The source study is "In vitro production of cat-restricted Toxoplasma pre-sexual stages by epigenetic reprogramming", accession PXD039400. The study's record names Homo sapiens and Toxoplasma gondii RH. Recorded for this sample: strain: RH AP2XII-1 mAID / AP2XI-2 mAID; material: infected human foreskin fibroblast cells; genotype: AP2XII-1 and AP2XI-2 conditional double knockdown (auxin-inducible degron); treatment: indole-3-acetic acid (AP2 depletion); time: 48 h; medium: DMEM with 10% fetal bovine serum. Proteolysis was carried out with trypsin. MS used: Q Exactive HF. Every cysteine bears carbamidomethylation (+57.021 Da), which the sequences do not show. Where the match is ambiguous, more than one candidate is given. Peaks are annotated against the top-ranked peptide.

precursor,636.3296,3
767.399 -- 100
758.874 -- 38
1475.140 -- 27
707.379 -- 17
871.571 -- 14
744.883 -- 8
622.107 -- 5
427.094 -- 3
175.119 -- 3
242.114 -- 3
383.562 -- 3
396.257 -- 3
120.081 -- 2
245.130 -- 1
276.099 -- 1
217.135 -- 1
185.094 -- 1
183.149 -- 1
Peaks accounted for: nothing assigned
Leading candidate: no peptide assigned
Observed mass: 1905.967 Da